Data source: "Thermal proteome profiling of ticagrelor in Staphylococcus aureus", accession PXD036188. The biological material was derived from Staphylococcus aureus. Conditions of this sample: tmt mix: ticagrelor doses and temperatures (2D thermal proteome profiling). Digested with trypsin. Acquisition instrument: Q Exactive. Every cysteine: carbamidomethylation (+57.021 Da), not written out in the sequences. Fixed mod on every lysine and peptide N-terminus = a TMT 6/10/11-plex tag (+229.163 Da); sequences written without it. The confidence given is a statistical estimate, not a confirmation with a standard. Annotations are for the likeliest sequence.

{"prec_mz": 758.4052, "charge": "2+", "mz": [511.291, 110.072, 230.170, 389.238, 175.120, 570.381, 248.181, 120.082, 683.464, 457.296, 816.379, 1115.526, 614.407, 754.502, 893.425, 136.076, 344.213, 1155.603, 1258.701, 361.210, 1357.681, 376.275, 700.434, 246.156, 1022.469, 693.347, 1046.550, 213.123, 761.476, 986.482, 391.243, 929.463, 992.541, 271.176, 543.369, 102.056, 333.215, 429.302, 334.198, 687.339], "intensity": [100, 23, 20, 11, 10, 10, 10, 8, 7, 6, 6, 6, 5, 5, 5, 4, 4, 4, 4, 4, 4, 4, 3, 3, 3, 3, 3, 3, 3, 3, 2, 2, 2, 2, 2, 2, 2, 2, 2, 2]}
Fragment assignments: y1 (175.120); y6 (700.434); y8 (992.541); y9 (1155.603); b1 (361.210); b3 (687.339); b4 (816.379); b5 (929.463); b6 (986.482); b7 (1115.526); y2-NH3 (271.176); a1 (333.215); imm. E (102.056); imm. Y (136.076); intact tag (230.170)
Candidates, best first:
1) MYYEIGEIIR	firm
Mods: only the fixed ones
Calculated monoisotopic mass: 1514.8006 Da
Backbone bonds with an ion: 8 of 9
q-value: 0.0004
Observed mass: 1514.796 Da